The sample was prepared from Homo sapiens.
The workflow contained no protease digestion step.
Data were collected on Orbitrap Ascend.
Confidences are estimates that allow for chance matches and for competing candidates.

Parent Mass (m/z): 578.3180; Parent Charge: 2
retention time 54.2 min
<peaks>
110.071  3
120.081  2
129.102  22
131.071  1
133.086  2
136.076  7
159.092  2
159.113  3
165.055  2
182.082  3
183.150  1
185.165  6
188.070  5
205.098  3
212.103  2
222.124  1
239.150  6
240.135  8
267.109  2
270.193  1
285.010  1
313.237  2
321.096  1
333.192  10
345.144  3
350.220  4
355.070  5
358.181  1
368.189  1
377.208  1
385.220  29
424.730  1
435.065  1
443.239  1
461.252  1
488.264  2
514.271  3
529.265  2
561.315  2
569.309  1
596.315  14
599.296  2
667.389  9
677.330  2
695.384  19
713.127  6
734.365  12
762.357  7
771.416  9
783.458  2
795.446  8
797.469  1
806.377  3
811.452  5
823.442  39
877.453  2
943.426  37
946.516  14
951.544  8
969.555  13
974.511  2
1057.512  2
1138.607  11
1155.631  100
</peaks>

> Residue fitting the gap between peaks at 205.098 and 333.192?
A gap of 128.094 fits lysine (K), residue mass 128.095.

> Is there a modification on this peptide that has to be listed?
None.

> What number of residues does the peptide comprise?
Number of residues: 9.

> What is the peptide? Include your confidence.
RLDPNVQKW - 0.99

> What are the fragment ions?
159.09 imm W
205.10 y1
270.19 b2
333.19 y2
368.19 b3-NH3
385.22 b3
443.24 y3-H2O
461.25 y3
569.31 precursor-H2O(2+)
596.32 b5
667.39 a6
695.38 b6
771.42 y6
795.45 a7
823.44 b7
951.54 b8
1155.63 precursor
Probably mixed in: VIHEKGFYY, charge 2, m/z 578.30; its peaks: y1 182.08, y2 345.14, b3 350.22, y5 677.33, y6 806.38, b7 811.45, y7 943.43, b8 974.51